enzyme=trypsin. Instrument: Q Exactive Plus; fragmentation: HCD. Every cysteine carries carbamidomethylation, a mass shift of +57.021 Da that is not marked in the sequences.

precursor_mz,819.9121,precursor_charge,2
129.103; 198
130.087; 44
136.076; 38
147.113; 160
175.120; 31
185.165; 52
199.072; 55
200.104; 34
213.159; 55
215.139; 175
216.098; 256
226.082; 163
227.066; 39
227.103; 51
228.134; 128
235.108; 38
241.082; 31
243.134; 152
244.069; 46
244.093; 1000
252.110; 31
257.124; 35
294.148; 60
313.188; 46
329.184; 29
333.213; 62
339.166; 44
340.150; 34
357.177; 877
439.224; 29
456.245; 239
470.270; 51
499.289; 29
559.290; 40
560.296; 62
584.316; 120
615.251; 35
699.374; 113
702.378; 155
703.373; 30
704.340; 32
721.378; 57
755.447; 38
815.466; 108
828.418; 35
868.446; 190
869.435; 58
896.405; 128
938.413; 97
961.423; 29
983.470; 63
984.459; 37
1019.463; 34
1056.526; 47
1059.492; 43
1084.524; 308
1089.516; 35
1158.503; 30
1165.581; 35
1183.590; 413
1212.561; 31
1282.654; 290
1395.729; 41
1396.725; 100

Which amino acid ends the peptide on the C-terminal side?
K = lysine.

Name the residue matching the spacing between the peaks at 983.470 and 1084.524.
They sit 101.054 apart, and that matches threonine (T) (residue mass 101.048).

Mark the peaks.
129.103 [y1-H2O], 130.087 [y1-NH3], 147.113 [y1], 185.165 [int IV-CO], 213.159 [int IV], 215.139 [int EI-CO], 216.098 [a2], 226.082 [b2-H2O], 227.066 [b2-NH3], 243.134 [int EI], 244.093 [b2], 252.110 [int HN], 329.184 [a3], 333.213 [y3], 339.166 [b3-H2O], 340.150 [b3-NH3], 357.177 [b3], 439.224 [b4-NH3], 456.245 [b4], 470.270 [y4], 584.316 [y5], 721.378 [y6], 868.446 [y7], 983.470 [y8], 1084.524 [y9], 1165.581 [y10-H2O], 1183.590 [y10], 1282.654 [y11], 1395.729 [y12]

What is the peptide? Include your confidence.
NEIVVTDFHNHSVK
Est. probability: 99%

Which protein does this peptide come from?
Tripartite motif-containing protein 3 (Trim3, Q9R1R2), residues 634 to 647.

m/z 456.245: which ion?
The ion observed at m/z 456.245 is b4. It represents the first 4 residues (NEIV), charge 1+.